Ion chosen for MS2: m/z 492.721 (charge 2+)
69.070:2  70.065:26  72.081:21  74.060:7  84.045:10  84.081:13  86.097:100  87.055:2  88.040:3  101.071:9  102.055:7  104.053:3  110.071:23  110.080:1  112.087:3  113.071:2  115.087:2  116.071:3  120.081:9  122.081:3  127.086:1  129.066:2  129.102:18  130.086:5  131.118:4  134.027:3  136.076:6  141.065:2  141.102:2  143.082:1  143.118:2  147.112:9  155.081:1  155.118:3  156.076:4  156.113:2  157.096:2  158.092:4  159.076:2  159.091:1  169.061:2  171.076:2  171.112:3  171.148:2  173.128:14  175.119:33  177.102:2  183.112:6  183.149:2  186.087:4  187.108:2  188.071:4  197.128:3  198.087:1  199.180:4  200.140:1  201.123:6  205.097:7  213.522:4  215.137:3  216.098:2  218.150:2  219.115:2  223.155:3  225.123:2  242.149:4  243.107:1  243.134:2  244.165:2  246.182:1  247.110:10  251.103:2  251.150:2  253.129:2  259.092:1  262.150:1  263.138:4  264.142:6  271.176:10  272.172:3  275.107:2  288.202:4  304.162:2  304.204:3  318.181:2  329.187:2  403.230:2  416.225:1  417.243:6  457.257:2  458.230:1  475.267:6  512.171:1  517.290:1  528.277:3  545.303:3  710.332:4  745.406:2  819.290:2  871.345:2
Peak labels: 147.11 is y(1) | 218.15 is y(2) | 710.33 is y(6) | 871.35 is y(7) | 275.11 is b(2) | 129.10 is y(1)-H2O | 130.09 is y(1)-NH3 | 200.14 is y(2)-H2O | 201.12 is y(2)-NH3 | 247.11 is a(2) | 84.05 is imm. E-H2O | 84.08 is imm. K-NH3 | 86.10 is imm. L/I | 102.06 is imm. E | 120.08 is imm. F
First choice: IC(+58.01)SFEEAK - fairly high
Mods: carboxymethylation on C2
Explained intensity: 37%
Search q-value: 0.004

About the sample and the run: Species in the dataset: Callithrix jacchus and Mus musculus. Sample conditions: health: normal; time: adult; extract: postsynaptic density fraction. Proteins were proteolysed with trypsin. Fragmentation by HCD; spectra measured on Q Exactive HF-X.